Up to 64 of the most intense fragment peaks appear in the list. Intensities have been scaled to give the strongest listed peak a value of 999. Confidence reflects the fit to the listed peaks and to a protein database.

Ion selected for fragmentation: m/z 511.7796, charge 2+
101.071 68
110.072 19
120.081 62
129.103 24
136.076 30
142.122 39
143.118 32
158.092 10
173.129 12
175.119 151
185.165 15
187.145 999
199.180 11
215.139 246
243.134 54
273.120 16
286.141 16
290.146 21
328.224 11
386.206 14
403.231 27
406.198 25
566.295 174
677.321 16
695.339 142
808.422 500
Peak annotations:
y1	175.12
y2	290.15
y3	403.23
y4	566.30
y5	695.34
y6	808.42
b2	215.14
b3	328.22
y1-NH3	158.09
y2-NH3	273.12
y3-NH3	386.21
y5-H2O	677.32
a2	187.15
internal LE	243.13
internal LEY	406.20
imm. Y	136.08
Best hit: TILEYLDR (almost certain, 99%)
Formula: C46H75N11O15; Precursor error: +0.2 ppm; Matched intensity: 89%; From protein: DNA polymerase III PolC-type (polC, P13267); Location: 1414-1421; Species: Bacillus subtilis; Neutral mass: 1021.545 Da; Residues the ladder does not order: T1-I2

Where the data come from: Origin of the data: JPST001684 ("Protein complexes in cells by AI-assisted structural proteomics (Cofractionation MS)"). Source species: Bacillus subtilis subsp. subtilis str. 168. The sample: strain: 168. The proteins had been digested by trypsin. The instrument was Q Exactive.